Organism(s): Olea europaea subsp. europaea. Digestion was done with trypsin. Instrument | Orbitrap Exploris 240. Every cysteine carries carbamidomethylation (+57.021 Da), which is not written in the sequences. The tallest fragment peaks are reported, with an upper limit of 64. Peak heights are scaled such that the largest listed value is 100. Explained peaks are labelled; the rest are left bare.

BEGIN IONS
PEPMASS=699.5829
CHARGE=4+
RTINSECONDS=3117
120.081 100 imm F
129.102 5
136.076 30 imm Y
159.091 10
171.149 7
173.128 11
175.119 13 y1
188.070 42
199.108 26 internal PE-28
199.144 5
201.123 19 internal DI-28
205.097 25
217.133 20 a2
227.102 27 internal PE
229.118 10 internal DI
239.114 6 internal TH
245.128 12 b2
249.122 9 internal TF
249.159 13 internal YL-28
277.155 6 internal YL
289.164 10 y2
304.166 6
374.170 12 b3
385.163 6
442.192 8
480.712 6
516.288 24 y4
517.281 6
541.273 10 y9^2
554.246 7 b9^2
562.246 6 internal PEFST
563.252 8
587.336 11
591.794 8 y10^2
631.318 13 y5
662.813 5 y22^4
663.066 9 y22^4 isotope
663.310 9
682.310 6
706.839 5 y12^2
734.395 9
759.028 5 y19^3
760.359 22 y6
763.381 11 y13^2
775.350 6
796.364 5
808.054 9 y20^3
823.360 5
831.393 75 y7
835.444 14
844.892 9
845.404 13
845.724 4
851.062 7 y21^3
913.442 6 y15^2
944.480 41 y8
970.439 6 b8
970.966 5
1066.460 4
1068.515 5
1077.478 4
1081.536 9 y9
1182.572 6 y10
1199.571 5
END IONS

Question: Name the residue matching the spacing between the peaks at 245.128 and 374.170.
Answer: The residue mass of glutamate (E) is 129.043, which matches the gap of 129.042.

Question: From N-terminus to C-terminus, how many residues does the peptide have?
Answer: The peptide is 23 residues long.

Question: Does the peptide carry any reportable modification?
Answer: No modification to report.

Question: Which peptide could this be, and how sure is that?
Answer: FPEFSTFNHYLTETHLAEDINNR 99%